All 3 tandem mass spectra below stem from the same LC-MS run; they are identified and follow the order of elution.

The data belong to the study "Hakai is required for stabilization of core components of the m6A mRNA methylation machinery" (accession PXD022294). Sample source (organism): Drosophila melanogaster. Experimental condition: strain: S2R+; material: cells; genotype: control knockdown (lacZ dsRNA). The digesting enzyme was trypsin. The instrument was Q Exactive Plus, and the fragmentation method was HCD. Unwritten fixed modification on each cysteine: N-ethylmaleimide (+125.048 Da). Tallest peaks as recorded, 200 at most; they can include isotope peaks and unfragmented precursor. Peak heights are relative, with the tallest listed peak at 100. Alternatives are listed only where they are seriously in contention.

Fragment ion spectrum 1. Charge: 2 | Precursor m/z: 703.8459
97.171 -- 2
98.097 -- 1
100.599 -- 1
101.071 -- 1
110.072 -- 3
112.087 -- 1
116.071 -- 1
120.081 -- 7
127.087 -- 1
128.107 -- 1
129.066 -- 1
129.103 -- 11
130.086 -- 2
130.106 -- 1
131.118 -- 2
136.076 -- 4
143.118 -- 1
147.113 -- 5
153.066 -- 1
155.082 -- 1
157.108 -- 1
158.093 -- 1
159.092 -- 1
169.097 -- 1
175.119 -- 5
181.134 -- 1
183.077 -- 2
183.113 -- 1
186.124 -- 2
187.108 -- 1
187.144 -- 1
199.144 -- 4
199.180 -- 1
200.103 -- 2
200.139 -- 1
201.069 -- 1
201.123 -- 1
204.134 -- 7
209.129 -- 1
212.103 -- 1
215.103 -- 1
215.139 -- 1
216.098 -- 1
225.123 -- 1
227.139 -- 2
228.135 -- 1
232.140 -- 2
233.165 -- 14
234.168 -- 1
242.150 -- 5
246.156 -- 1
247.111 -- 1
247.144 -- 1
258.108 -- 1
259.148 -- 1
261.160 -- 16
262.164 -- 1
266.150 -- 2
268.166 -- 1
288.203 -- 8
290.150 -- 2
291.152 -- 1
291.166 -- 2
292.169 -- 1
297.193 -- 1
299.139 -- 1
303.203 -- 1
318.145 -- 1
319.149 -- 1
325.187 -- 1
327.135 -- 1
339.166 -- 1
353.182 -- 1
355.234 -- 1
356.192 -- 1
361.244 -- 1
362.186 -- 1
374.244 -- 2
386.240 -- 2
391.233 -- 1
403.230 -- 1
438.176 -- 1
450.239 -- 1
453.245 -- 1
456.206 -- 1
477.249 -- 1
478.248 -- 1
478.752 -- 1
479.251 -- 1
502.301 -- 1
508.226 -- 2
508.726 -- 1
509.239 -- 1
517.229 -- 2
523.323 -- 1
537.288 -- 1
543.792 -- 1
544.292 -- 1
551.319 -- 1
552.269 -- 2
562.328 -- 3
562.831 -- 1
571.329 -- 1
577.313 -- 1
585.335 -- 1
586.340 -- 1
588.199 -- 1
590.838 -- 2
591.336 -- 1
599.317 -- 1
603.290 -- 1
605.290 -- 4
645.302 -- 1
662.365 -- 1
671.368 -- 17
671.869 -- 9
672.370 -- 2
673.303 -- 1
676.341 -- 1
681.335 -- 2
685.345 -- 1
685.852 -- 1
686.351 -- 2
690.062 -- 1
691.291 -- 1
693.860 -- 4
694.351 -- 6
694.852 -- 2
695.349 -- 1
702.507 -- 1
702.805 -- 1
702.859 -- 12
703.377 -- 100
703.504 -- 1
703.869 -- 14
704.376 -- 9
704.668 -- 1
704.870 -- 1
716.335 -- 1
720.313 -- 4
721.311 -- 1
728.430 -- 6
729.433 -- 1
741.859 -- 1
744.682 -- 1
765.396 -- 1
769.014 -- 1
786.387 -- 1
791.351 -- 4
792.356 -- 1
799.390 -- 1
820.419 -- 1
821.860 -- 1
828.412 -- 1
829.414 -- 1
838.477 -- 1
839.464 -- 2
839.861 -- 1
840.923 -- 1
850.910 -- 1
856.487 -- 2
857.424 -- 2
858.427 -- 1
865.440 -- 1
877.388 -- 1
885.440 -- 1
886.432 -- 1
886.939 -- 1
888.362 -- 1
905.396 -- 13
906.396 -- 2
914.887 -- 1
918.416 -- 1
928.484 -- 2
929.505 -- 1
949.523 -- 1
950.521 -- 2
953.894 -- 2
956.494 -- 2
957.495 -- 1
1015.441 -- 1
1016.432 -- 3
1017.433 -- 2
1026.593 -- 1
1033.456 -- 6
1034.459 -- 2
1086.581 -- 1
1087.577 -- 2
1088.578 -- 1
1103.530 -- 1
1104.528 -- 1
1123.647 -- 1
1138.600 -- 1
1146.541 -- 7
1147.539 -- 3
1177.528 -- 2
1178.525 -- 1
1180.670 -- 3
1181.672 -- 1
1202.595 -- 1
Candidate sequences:
#1 FIIQNAN(deam)SDDLR (0.99)
Mass error: -4.6 ppm; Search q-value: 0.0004; Order not shown by the fragments: F1-I2, S8-D9
Peaks accounted for:
| m/z | ion |
|---|---|
| 175.119 | y1 |
| 288.203 | y2 |
| 403.230 | y3 |
| 605.290 | y5 |
| 720.313 | y6 |
| 791.351 | y7 |
| 905.396 | y8 |
| 1033.456 | y9 |
| 517.229 | y9^2 |
| 1146.541 | y10 |
| 261.160 | b2 |
| 374.244 | b3 |
| 502.301 | b4 |
| 157.108 | y1-H2O |
| 158.093 | y1-NH3 |
| 888.362 | y8-NH3 |
| 1015.441 | y9-H2O |
| 1016.432 | y9-NH3 |
| 508.226 | y9-H2O^2 |
| 599.317 | b5-NH3 |
| 233.165 | a2 |
| 355.234 | internal-IIQ |
| 356.192 | internal-IQN |
| 101.071 | imm. Q |
| 112.087 | imm. R-NH3 |
| 120.081 | imm. F |
| 234.168 | a2 iso1 |
| 262.164 | b2 iso1 |
| 508.726 | y9-H2O^2 iso1 |
| 721.311 | y6 iso1 |
| 792.356 | y7 iso1 |
| 906.396 | y8 iso1 |
| 1017.433 | y9-NH3 iso1 |
| 1034.459 | y9 iso1 |
| 1147.539 | y10 iso1 |

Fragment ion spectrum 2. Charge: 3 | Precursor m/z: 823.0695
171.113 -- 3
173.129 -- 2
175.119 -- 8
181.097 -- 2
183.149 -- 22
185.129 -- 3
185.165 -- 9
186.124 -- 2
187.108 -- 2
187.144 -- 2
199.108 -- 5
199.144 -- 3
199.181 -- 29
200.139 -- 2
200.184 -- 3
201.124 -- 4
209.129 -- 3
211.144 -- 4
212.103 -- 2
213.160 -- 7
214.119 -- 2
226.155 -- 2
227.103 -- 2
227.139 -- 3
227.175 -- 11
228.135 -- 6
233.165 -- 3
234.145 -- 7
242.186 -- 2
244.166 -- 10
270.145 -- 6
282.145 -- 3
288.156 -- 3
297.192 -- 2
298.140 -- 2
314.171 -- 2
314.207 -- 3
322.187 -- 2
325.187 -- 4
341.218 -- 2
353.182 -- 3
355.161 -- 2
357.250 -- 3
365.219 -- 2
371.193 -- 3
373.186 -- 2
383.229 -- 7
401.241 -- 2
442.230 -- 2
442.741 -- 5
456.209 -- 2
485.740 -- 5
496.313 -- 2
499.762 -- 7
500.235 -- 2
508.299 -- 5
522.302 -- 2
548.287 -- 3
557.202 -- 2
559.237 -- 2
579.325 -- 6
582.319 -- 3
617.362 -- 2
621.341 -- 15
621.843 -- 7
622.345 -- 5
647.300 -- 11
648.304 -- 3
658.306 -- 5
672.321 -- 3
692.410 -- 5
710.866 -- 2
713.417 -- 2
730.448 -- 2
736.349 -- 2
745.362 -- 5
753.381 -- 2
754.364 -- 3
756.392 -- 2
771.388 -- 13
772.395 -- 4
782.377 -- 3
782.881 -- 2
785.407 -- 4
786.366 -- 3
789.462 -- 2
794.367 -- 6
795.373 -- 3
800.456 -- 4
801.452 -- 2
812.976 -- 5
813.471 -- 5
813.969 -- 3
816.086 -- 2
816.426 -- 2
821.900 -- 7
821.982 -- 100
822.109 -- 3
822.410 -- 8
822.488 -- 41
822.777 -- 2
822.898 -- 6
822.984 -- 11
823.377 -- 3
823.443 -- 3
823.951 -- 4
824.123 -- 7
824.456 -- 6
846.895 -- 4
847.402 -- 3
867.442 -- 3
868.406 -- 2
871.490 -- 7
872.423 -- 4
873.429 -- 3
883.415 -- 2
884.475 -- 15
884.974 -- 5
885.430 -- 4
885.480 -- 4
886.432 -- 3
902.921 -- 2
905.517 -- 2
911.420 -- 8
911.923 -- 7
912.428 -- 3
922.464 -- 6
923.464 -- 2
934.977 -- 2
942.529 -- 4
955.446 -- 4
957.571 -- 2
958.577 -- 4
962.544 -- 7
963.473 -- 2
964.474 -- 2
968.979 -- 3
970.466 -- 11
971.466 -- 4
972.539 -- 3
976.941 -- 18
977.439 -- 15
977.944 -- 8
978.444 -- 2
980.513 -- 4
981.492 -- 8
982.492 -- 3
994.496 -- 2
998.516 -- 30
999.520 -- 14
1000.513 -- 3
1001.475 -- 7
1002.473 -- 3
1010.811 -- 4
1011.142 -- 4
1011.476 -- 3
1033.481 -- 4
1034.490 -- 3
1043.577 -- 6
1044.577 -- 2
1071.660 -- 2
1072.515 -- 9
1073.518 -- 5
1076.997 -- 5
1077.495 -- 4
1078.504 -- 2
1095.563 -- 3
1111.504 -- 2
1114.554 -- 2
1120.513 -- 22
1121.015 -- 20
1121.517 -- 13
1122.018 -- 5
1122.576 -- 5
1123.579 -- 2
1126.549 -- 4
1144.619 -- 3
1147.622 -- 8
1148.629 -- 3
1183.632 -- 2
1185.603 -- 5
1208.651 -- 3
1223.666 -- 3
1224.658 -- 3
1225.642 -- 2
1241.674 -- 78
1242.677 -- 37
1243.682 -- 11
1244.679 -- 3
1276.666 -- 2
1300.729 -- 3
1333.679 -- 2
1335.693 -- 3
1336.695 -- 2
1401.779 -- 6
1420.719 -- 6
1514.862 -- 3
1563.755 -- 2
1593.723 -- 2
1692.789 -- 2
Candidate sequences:
#1 LISSIMEECGGVSIKFPNSDSK picked at isotope +1 (0.99)
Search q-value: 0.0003; Order not shown by the fragments: G10-V12, S13-I14, P17-D20, S21-K22
Peaks accounted for:
| m/z | ion |
|---|---|
| 234.145 | y2 |
| 647.300 | y6 |
| 794.367 | y7 |
| 922.464 | y8 |
| 1122.576 | y10 |
| 1335.693 | y13 |
| 1563.755 | y14 |
| 782.377 | y14^2 |
| 1692.789 | y15 |
| 846.895 | y15^2 |
| 911.420 | y16^2 |
| 976.941 | y17^2 |
| 1033.481 | y18^2 |
| 1076.997 | y19^2 |
| 1120.513 | y20^2 |
| 227.175 | b2 |
| 314.207 | b3 |
| 401.241 | b4 |
| 1111.504 | y20-H2O^2 |
| 383.229 | b4-H2O |
| 496.313 | b5-H2O |
| 756.392 | b7-H2O |
| 199.181 | a2 |
| 214.119 | internal-GGV |
| 270.145 | internal-ISS-H2O |
| 288.156 | internal-ISS |
| 200.184 | a2 iso1 |
| 648.304 | y6 iso1 |
| 782.881 | y14^2 iso1 |
| 795.373 | y7 iso1 |
| 847.402 | y15^2 iso1 |
| 911.923 | y16^2 iso1 |
| 912.428 | y16^2 iso2 |
| 923.464 | y8 iso1 |
| 977.439 | y17^2 iso1 |
| 977.944 | y17^2 iso2 |
| 978.444 | y17^2 iso3 |
| 1077.495 | y19^2 iso1 |
| 1121.015 | y20^2 iso1 |
| 1121.517 | y20^2 iso2 |
| 1122.018 | y20^2 iso3 |
| 1123.579 | y10 iso1 |
| 1336.695 | y13 iso1 |

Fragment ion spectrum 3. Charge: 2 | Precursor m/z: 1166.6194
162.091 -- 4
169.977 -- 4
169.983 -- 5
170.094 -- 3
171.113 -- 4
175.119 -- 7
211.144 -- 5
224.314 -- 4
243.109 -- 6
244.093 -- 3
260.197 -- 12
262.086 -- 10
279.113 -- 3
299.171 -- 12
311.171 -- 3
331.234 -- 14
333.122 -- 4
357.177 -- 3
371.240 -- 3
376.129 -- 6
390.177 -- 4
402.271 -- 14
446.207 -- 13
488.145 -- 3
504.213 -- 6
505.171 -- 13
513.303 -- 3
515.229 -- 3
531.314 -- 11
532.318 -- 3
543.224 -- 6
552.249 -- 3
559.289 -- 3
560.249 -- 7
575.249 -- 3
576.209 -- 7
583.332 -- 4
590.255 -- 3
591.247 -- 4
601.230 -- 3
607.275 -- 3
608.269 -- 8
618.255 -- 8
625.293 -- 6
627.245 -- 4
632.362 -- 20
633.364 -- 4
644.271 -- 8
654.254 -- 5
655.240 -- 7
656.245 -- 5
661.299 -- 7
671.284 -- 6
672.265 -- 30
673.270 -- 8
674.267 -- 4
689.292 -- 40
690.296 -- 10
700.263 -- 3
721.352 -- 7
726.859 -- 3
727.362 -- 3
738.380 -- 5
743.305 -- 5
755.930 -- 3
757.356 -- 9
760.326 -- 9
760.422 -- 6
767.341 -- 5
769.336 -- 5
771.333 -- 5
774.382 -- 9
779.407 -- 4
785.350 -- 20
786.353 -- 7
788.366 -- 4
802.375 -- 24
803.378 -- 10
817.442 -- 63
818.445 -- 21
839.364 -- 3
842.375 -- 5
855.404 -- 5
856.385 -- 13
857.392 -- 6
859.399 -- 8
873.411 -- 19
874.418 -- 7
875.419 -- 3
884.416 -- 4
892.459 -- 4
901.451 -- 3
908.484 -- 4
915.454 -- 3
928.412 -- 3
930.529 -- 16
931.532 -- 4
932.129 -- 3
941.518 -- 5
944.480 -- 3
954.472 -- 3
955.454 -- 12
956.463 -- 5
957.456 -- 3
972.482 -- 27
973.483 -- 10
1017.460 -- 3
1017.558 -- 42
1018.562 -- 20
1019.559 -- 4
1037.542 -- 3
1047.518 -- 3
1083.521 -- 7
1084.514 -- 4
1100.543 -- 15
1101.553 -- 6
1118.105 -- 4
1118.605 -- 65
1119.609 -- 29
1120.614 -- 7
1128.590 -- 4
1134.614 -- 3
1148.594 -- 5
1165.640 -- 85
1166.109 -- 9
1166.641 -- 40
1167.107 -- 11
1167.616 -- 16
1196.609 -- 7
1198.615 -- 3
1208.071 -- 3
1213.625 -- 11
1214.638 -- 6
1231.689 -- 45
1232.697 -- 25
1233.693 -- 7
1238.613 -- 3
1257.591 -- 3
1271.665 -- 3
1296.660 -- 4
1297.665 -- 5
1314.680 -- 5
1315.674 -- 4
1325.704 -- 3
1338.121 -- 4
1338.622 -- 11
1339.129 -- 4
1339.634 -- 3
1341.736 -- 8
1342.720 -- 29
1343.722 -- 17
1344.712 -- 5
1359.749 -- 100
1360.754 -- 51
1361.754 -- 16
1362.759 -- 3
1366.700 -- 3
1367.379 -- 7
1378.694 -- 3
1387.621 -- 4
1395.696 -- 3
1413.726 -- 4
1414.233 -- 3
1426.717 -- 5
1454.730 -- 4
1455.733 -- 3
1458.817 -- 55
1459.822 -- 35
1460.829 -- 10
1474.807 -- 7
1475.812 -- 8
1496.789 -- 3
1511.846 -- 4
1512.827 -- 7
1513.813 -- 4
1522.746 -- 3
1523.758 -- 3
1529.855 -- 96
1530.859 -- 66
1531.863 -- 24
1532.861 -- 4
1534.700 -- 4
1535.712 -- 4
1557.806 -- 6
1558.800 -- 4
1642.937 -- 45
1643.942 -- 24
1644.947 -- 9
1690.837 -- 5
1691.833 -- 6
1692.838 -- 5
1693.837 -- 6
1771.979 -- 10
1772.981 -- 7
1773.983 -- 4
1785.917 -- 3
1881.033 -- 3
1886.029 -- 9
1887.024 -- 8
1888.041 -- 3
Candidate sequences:
#1 LANM(ox)NEIAVQLTSLGQTEAALK picked at isotope +1 (0.99)
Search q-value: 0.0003; Order not shown by the fragments: L1-N3, L21-K22
Peaks accounted for:
| m/z | ion |
|---|---|
| 260.197 | y2 |
| 331.234 | y3 |
| 402.271 | y4 |
| 531.314 | y5 |
| 632.362 | y6 |
| 760.422 | y7 |
| 817.442 | y8 |
| 930.529 | y9 |
| 1017.558 | y10 |
| 1118.605 | y11 |
| 1231.689 | y12 |
| 1359.749 | y13 |
| 1458.817 | y14 |
| 1529.855 | y15 |
| 1642.937 | y16 |
| 1771.979 | y17 |
| 1886.029 | y18 |
| 299.171 | b3 |
| 446.207 | b4 |
| 560.249 | b5 |
| 689.292 | b6 |
| 802.375 | b7 |
| 873.411 | b8 |
| 972.482 | b9 |
| 1100.543 | b10 |
| 1213.625 | b11 |
| 1314.680 | b12 |
| 513.303 | y5-H2O |
| 1341.736 | y13-H2O |
| 1342.720 | y13-NH3 |
| 1511.846 | y15-H2O |
| 1512.827 | y15-NH3 |
| 543.224 | b5-NH3 |
| 625.293 | b6-CH4SO |
| 671.284 | b6-H2O |
| 672.265 | b6-NH3 |
| 738.380 | b7-CH4SO |
| 785.350 | b7-NH3 |
| 855.404 | b8-H2O |
| 856.385 | b8-NH3 |
| 908.484 | b9-CH4SO |
| 954.472 | b9-H2O |
| 955.454 | b9-NH3 |
| 1083.521 | b10-NH3 |
| 1196.609 | b11-NH3 |
| 1296.660 | b12-H2O |
| 1496.789 | b14-H2O |
| 661.299 | a6 |
| 774.382 | a7 |
| 1166.109 | p^2 |
| 171.113 | internal-AV |
| 244.093 | internal-NE |
| 262.086 | internal-NM(ox) |
| 333.122 | internal-ANM(ox) |
| 357.177 | internal-NEI |
| 376.129 | internal-NM(ox)N |
| 504.213 | internal-M(ox)NEI |
| 505.171 | internal-NM(ox)NE |
| 532.318 | y5 iso1 |
| 633.364 | y6 iso1 |
| 673.270 | b6-NH3 iso1 |
| 674.267 | b6-NH3 iso2 |
| 690.296 | b6 iso1 |
| 786.353 | b7-NH3 iso1 |
| 803.378 | b7 iso1 |
| 818.445 | y8 iso1 |
| 857.392 | b8-NH3 iso1 |
| 874.418 | b8 iso1 |
| 875.419 | b8 iso2 |
| 931.532 | y9 iso1 |
| 956.463 | b9-NH3 iso1 |
| 973.483 | b9 iso1 |
| 1018.562 | y10 iso1 |
| 1019.559 | y10 iso2 |
| 1101.553 | b10 iso1 |
| 1119.609 | y11 iso1 |
| 1120.614 | y11 iso2 |
| 1214.638 | b11 iso1 |
| 1232.697 | y12 iso1 |
| 1233.693 | y12 iso2 |
| 1297.665 | b12-H2O iso1 |
| 1315.674 | b12 iso1 |
| 1343.722 | y13-NH3 iso1 |
| 1360.754 | y13 iso1 |
| 1361.754 | y13 iso2 |
| 1362.759 | y13 iso3 |
| 1459.822 | y14 iso1 |
| 1460.829 | y14 iso2 |
| 1530.859 | y15 iso1 |
| 1531.863 | y15 iso2 |
| 1532.861 | y15 iso3 |
| 1643.942 | y16 iso1 |
| 1644.947 | y16 iso2 |
| 1772.981 | y17 iso1 |
| 1773.983 | y17 iso2 |
| 1887.024 | y18 iso1 |
| 1888.041 | y18 iso2 |